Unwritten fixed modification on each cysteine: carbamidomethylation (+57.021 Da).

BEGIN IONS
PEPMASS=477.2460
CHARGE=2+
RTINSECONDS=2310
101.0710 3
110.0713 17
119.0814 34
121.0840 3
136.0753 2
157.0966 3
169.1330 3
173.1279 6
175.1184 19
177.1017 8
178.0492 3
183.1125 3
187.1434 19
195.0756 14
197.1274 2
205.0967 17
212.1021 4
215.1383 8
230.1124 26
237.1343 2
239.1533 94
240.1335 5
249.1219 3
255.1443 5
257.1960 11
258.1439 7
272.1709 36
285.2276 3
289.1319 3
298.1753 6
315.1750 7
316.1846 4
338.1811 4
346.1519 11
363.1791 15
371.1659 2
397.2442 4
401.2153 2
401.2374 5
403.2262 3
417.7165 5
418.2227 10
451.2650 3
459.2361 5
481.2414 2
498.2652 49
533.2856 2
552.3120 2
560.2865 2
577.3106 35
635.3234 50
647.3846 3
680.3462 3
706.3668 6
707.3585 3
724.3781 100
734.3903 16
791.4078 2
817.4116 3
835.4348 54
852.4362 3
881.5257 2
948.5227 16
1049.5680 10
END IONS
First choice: TQFTIGMR (99%)
Chemical formula: C41H68N12O12S; Calculated mass: 952.4800 Da; Intensity explained: 29%; From protein: Collagen alpha-6(VI) chain (Col6a6, Q8C6K9); Location: 1357-1364; Protein's organism: Mus musculus; Precursor neutral mass: 952.477 Da
Labelled peaks: y(1) = 175.1184; y(3) = 363.1791; y(5) = 577.3106; y(6) = 724.3781; y(7) = 852.4362; b(2) = 230.1124; y(2)-NH3 = 289.1319; y(3)-NH3 = 346.1519; y(4)-NH3 = 459.2361; y(5)-NH3 = 560.2865; y(6)-H2O = 706.3668; y(6)-NH3 = 707.3585; y(7)-H2O(2+) = 417.7165; b(2)-H2O = 212.1021; imm(Q) = 101.0710

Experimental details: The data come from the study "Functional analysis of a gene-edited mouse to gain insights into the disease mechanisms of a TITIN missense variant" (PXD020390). This one is from Mus musculus. Sample conditions: material: heart. Digestion enzyme: trypsin. Acquisition was done on Q Exactive.